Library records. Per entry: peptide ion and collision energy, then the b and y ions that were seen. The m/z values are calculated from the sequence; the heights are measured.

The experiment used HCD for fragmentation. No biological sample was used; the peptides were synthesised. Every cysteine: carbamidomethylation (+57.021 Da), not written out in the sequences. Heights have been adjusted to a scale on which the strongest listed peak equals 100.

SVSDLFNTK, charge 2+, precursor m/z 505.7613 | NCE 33
147.113 13 y1
187.108 40 b2
248.160 12 y2
274.140 4 b3
362.203 24 y3
389.167 2 b4
509.272 23 y4
622.356 27 y5
737.383 14 y6
824.415 100 y7

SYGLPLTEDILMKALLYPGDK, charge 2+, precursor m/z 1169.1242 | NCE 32
147.113 2 y1
251.103 18 b2
262.140 5 y2
308.124 91 b3
319.161 7 y3
416.214 100 y4
421.208 8 b4
518.261 3 b5
579.277 32 y5
692.361 11 y6
732.393 3 b7
805.445 6 y7
853.955 6 y15++
876.483 10 y8
959.024 57 y17++
1004.578 7 y9
1015.566 4 y18++
1089.546 2 b10
1135.618 10 y10
1202.630 4 b11
1248.702 12 y11
1361.786 6 y12
1476.813 5 y13
1532.803 3 b14
1605.856 5 y14
1706.903 8 y15
1758.971 3 b16
1917.040 14 y17

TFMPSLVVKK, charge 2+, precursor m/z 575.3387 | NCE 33
147.113 6 y1
249.123 100 b2
275.208 7 y2
337.234 1 y6++
374.276 9 y3
380.164 4 b3
385.760 21 y7++
451.281 17 y8++
473.345 4 y4
524.815 1 y9++
586.429 3 y5
673.461 7 y6
770.513 88 y7
776.401 1 b7
901.554 33 y8
1048.622 1 y9

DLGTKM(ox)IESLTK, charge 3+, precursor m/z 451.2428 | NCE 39
147.113 100 y1
229.118 22 b2
248.160 65 y2
258.145 7 b5++
286.140 3 b3
361.245 8 y3
448.277 34 y4
562.305 6 y10++
577.319 20 y5
662.318 6 b6
690.403 22 y6
837.439 15 y7
965.534 4 y8

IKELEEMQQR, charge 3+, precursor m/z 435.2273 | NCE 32
175.119 37 y1
216.122 2 y3++
242.186 9 b2
281.642 4 y4++
303.178 49 y2
307.181 2 b5++
371.229 15 b3
371.703 2 b6++
431.236 100 y3
484.313 4 b4
562.277 53 y4
595.795 10 y9++
613.356 8 b5
691.319 25 y5
742.398 11 b6
820.362 6 y6
873.439 1 b7
933.446 7 y7
1062.488 5 y8

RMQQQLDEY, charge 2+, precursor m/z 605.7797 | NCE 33
182.081 56 y1
272.637 14 b4++
288.149 17 b2
311.124 4 y2
336.666 10 b5++
393.208 2 b6++
416.207 35 b3
426.151 2 y3
450.721 1 b7++
515.243 1 b8++
539.235 1 y4
544.266 40 b4
672.325 73 b5
785.409 36 b6
900.436 100 b7
1029.478 35 b8

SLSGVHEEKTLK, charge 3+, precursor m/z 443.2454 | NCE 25
147.113 2 y1
201.123 10 b2
260.197 1 y2
288.155 1 b3
361.245 1 y3
442.745 7 y7++
489.340 1 y4
492.280 1 y8++
520.790 5 y9++
564.306 100 y10++
591.312 1 b11++
618.382 1 y5
620.848 4 y11++
747.425 2 y6
884.484 1 y7

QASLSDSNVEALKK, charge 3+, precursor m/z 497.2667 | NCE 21
147.113 2 y1
200.103 5 b2
230.168 1 y4++
275.208 1 y2
287.135 1 b3
294.689 1 y5++
344.224 1 y6++
388.292 1 y3
400.219 1 b4
401.245 1 y7++
444.761 9 y8++
459.329 3 y4
487.251 1 b5
502.275 18 y9++
545.791 100 y10++
588.372 8 y5
602.333 15 y11++
645.849 33 y12++
672.344 1 b13++
681.367 6 y13++
687.440 2 y6
689.310 1 b7
801.483 1 y7
803.353 2 b8
888.515 1 y8
1090.574 1 y10
1102.501 1 b11

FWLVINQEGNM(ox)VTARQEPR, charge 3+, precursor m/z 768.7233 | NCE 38
175.119 14 y1
272.172 96 y2
334.155 100 b2
378.709 2 y6++
401.214 2 y3
429.233 2 y7++
447.239 26 b3
478.767 1 y8++
529.273 7 y4
546.307 3 b4
637.817 4 y11++
685.374 2 y5
702.338 3 y12++
756.411 2 y6
766.368 3 y13++
823.389 6 y14++
857.459 1 y7
879.931 6 y15++
888.448 1 b15++
929.465 4 y16++
956.527 1 y8
986.007 3 y17++